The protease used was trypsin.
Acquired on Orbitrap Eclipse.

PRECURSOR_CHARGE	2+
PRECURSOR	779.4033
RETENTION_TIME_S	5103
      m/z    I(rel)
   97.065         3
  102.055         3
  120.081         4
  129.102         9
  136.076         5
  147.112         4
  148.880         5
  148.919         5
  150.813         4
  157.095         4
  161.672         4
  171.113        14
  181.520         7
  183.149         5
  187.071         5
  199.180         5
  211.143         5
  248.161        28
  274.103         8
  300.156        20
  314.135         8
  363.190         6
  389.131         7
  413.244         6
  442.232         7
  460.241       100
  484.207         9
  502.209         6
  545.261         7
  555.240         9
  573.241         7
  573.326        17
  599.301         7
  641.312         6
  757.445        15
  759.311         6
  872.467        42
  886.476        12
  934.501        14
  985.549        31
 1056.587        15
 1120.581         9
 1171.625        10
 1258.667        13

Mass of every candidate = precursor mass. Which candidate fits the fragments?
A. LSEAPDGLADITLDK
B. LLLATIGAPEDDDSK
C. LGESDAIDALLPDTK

The answer is C.

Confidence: firm, 99%
Ions assigned: y(4) 460.241, y(8) 872.467, y(9) 985.549, y(2) 248.161, b(3) 300.156, y(5) 573.326, y(10) 1056.587, y(7) 757.445, b(2) 171.113, y(12) 1258.667, y(11) 1171.625, b(5)-H2O 484.207, y(1)-H2O 129.102, b(6)-H2O 555.240, internal GES 274.103, internal PDT 314.135, y(4)-H2O 442.232, internal GESD 389.131, b(6) 573.241, y(3) 363.190, b(5) 502.209, internal LP-CO 183.149, internal LP 211.143, internal GE 187.071, y(1) 147.112, imm(E) 102.055